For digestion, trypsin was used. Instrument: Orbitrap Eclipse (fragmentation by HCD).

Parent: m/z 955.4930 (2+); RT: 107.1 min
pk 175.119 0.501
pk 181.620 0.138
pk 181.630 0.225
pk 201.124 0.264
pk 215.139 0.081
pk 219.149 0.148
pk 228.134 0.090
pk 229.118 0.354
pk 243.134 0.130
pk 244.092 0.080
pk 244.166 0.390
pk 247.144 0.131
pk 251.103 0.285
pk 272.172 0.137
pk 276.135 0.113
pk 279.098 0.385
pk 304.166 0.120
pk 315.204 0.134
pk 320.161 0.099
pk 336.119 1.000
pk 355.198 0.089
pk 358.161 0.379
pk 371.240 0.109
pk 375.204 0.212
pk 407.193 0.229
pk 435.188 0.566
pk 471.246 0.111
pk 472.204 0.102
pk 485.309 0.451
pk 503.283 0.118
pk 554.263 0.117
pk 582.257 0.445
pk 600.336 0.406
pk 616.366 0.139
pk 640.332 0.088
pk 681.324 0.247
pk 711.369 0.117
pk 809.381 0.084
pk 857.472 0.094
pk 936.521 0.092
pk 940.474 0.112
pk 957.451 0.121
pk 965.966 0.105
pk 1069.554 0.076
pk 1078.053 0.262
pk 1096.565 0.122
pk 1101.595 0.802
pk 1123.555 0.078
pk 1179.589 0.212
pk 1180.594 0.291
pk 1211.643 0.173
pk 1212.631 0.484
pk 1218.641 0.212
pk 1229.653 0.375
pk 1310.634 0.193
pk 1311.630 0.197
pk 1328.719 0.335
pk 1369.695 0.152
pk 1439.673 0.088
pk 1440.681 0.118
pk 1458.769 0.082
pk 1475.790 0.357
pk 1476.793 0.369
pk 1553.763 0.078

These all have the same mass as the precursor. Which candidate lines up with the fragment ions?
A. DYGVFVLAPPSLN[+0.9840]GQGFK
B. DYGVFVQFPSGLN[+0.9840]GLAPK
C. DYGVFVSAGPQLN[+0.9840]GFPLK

The answer is B. Matched b and y ion counts: 8 for A, 16 for B and 8 for C.

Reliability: 0.99
Assigned peaks: 201.124 is internal LN[+0.9840]-CO | 219.149 is internal VF-CO | 228.134 is internal VQ | 229.118 is internal LN[+0.9840] | 244.166 is y2 | 247.144 is internal VF | 251.103 is a2 | 276.135 is internal QF | 279.098 is b2 | 304.166 is internal GVF | 315.204 is y3 | 320.161 is internal YGV | 336.119 is b3 | 355.198 is internal PSGL | 375.204 is internal FVQ | 407.193 is a4 | 435.188 is b4 | 485.309 is y5 | 554.263 is a5 | 582.257 is b5 | 600.336 is y6 | 681.324 is b6 | 809.381 is b7 | 857.472 is y9 | 936.521 is y10-H2O | 1101.595 is y11 | 1211.643 is y12-H2O | 1212.631 is y12-NH3 | 1229.653 is y12 | 1310.634 is b12 | 1311.630 is b12 iso1 | 1328.719 is y13 | 1458.769 is y14-NH3 | 1475.790 is y14 | 1476.793 is y14 iso1